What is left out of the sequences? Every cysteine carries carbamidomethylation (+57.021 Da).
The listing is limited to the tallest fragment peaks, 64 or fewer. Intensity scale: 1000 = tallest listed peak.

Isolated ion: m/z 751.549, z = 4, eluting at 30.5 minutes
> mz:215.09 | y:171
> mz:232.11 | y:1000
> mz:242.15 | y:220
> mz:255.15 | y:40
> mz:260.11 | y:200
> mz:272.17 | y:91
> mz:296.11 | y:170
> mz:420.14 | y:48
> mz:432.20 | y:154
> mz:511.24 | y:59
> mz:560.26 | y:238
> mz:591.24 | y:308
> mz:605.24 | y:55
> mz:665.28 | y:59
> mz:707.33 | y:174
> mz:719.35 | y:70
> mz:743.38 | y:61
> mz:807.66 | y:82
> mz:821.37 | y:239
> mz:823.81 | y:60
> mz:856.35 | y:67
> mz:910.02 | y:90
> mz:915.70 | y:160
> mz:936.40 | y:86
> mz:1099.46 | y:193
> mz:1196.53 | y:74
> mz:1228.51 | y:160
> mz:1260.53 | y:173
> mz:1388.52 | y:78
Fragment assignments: a2 = 232.11, y2-NH3 = 255.15, b2 = 260.11, y2 = 272.17, b3 = 420.14, y3 = 432.20, y4 = 560.26, y5 = 707.33, y19+++ = 807.66, y6 = 821.37, y13-H2O++ = 856.35, y7 = 936.40, y8 = 1099.46, y9 = 1228.51, y10 = 1388.52
Sequence: CVCYGEGRYEGHFCEYDNFQCPR - very high
Matched intensity: 62%
Bonds covered: 12 of 22
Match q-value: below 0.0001

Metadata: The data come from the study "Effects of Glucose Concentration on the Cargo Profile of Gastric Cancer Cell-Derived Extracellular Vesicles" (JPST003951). Taxon: Mus musculus. Recorded for this sample: strain: GAN-KP gastric cancer cells; material: extracellular vesicles from conditioned medium. Cleaved with trypsin. Measured on Q Exactive.